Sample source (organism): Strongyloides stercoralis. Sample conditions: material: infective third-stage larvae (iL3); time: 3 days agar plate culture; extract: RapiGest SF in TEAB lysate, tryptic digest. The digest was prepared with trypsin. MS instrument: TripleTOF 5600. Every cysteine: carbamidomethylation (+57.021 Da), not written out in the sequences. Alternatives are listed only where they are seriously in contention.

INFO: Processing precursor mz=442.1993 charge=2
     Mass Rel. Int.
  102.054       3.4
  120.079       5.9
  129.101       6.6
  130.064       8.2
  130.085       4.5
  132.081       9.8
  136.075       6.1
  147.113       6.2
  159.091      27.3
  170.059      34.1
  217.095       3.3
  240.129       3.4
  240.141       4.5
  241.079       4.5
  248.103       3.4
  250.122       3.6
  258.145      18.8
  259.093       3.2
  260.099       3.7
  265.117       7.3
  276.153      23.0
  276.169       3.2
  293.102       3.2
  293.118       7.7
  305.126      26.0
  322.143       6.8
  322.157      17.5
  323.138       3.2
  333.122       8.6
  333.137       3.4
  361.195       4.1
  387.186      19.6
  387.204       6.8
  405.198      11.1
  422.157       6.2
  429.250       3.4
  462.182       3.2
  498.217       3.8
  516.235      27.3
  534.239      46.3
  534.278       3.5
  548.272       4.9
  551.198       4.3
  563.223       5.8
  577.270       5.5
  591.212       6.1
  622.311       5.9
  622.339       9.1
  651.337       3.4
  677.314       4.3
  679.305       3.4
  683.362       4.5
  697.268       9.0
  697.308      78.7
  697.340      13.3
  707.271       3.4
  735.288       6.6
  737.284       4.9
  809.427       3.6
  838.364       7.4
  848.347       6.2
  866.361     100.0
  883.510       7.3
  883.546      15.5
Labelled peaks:
147.113: y1 +K
276.153: y2 +E
405.198: y3 +E
534.239: y4 +E
737.284: b6
129.101: y1-H2O
130.085: y1-NH3
258.145: y2-H2O
387.186: y3-H2O
516.235: y4-H2O
322.157: a3
102.054: imm E
120.079: imm F
Call: FAMEEEK [0.95]
Modifications: none
Chemical formula: C38H58N8O14S
Mass error: +5.3 ppm
Share of listed intensity explained: 27%
Cleavages seen: 4 of 6
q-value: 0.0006
Species: Strongyloides stercoralis
Precursor neutral mass: 882.384 Da